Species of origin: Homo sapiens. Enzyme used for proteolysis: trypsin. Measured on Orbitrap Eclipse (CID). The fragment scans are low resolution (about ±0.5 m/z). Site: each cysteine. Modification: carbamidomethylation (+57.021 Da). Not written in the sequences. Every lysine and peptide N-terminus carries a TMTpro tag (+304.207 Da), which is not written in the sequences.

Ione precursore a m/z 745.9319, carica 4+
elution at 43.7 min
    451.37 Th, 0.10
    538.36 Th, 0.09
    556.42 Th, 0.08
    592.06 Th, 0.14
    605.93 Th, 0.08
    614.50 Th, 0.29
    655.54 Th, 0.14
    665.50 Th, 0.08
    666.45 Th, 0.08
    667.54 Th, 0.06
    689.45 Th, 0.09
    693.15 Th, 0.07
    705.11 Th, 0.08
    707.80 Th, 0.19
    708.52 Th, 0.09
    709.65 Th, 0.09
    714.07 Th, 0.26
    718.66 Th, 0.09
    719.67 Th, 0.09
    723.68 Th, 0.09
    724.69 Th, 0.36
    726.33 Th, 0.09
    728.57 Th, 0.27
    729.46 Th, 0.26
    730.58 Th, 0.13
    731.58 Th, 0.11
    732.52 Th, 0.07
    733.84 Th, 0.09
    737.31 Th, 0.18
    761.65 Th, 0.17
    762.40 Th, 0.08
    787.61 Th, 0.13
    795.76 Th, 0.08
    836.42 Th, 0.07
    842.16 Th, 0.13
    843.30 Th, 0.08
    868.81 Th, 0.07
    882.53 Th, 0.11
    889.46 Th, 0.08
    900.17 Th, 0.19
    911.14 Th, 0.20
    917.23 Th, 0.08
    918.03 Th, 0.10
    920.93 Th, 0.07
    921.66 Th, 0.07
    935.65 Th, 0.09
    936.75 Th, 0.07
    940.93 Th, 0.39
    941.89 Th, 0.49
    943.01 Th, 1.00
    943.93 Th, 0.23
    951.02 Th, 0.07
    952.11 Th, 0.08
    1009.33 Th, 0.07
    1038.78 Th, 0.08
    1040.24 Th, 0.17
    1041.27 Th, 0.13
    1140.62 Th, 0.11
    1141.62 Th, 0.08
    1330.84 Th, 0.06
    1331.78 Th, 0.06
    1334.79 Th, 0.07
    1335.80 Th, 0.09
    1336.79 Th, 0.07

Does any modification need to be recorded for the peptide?
The answer is no.

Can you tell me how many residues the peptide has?
Peptide length = 19 residues.

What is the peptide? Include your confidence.
KVQFAPEKPGPQPSAETTR
Confidence: confident
Close rivals: none

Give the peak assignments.
ion	m/z
y7+	761.65
y8+	889.46
y11+	1140.62
y14++	900.17
y15++	935.65
y16++	1009.33
b4++	556.42
b5++	592.06
b7++	705.11
y11+ isotope	1141.62

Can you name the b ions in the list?
b4, b5 and b7.

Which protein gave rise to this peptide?
Beta-arrestin-2 (ARRB2, P32121), residues 171 to 189.